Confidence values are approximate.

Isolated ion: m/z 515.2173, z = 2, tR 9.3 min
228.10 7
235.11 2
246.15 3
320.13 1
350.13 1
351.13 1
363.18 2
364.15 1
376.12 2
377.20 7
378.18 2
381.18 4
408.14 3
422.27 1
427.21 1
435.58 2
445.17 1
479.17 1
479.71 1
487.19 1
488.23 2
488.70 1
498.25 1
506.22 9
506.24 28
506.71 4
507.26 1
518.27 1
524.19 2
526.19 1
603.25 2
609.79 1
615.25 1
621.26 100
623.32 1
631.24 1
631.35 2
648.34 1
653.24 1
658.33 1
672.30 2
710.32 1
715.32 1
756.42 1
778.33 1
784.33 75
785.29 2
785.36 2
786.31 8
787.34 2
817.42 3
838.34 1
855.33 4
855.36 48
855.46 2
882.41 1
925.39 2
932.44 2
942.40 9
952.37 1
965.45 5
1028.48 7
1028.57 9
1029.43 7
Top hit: SSAYDEMAR - 99%
Elemental formula: C41H64N12O17S
Theoretical neutral mass: 1028.4233 Da
Precursor error: -3.2 ppm
Bond coverage: 7 of 8
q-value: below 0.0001
Neutral mass: 1028.420 Da
Assignments: 621.26 y5; 784.33 y6; 855.36 y7; 506.24 y4; 942.40 y8; 506.22 prec-H2O 2+; 228.10 b3-H2O; 377.20 y3; 246.15 y2; 235.11 internal-AY; 376.12 internal-DEM; 524.19 b5; 603.25 y5-H2O; 488.23 y4-H2O; 838.34 y7-NH3; 350.13 internal-AYD; 653.24 b6

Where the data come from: This one is from Akkermansia muciniphila ATCC BAA-835. Recorded for this sample: strain: ATCC BAA-835; treatment: monoculture; medium: BHI base medium; material: cell pellet; time: 24 h. The digest was prepared with trypsin. Spectra were acquired on timsTOF Pro.